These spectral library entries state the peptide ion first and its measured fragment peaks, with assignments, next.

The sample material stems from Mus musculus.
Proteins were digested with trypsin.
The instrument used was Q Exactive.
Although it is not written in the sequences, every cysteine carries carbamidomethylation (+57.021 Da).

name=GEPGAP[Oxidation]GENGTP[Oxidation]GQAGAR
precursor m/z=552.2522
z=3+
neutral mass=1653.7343
MZ	relative abundance	Annotation
101.071	7	immonium Q
102.055	11	immonium E
112.087	2	immonium R-NH3
113.071	3
115.087	2
124.040	5
127.050	2
127.087	6	int PG-CO
129.066	2	int GA
130.050	3
131.082	5
141.066	20
143.082	18	int P[Oxidation]G-CO
155.082	38	int PG
158.092	6	y1-NH3
159.076	24	a2
171.076	30	int P[Oxidation]G
172.072	2	int NG
172.108	8
175.119	15	y1
183.077	2
186.088	2	int GQ
187.071	17	b2
188.103	7
198.124	7
209.092	2
210.087	4
226.083	3
226.119	26	int PGA
228.098	6
229.130	2	y2-NH3
242.635	3
263.118	2
271.140	3
272.124	4	int GTP[Oxidation]
283.140	3
286.151	3	y3-NH3
299.135	16	int P[Oxidation]GQ
300.119	24	int P[Oxidation]GE
303.178	11	y3
309.156	2
311.135	2
311.172	2
317.146	3
325.150	2
328.161	6	y7-NH3++
329.194	2
336.675	26	y7++
339.131	3
339.166	4	int PGAP[Oxidation]
348.651	5
357.187	3	y4-NH3
367.166	3
367.658	3
368.191	3
369.140	2
370.172	4	int P[Oxidation]GQA
374.215	16	y4
376.172	5
384.186	2	a5
396.151	4
396.188	7	int PGAP[Oxidation]G
397.136	3
412.183	5	b5
414.162	9	int P[Oxidation]GEN
416.225	2
453.173	2
454.157	2
471.184	4	int P[Oxidation]GENG
485.246	4	y5-NH3
497.234	3	a6
502.273	8	y5
509.198	5
525.231	11	b6
527.207	4
537.193	3
542.267	4	y6-NH3
544.237	2
554.220	4
559.295	25	y6
572.233	2	int P[Oxidation]GENGT
604.770	4
613.281	4	y13-H2O++
614.275	2
622.286	2	y13++
654.331	2
655.315	5	y7-NH3
672.342	100	y7
678.285	2
679.272	2
695.385	3
696.297	3
696.385	4
773.389	2	y8
779.332	2
812.402	4	y9-H2O
830.411	5	y9
926.445	2	y10-H2O
944.451	3	y10
1243.568	2	y13
//
How sure: 0.90